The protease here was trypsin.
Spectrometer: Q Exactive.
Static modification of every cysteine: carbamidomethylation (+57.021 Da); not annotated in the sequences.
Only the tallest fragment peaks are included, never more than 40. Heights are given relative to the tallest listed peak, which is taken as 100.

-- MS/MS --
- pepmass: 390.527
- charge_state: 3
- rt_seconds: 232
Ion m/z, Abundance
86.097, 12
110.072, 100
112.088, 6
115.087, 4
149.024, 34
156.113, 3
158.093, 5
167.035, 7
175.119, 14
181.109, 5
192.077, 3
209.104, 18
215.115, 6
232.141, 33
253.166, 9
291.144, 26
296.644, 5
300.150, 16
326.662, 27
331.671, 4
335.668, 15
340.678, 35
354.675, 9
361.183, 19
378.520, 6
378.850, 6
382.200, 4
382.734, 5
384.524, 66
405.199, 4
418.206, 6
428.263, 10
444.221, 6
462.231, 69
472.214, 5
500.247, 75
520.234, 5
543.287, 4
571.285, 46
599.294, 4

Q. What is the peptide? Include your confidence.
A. IRDDAHTEGR
ID confidence: secure

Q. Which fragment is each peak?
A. 86.097 [imm. L/I] | 110.072 [imm. H] | 112.088 [imm. R-NH3] | 158.093 [y1-NH3] | 175.119 [y1] | 181.109 [internal-AH-CO] | 209.104 [internal-AH] | 215.115 [y2-NH3] | 232.141 [y2] | 253.166 [b2-NH3] | 291.144 [y5-H2O^2] | 300.150 [y5^2] | 326.662 [y6-H2O^2] | 335.668 [y6^2] | 354.675 [b6^2] | 361.183 [y3] | 384.524 [prec-H2O^3] | 405.199 [b7^2] | 444.221 [y4-H2O] | 462.231 [y4] | 500.247 [b4] | 520.234 [y9-NH3^2] | 543.287 [a5] | 571.285 [b5] | 599.294 [y5]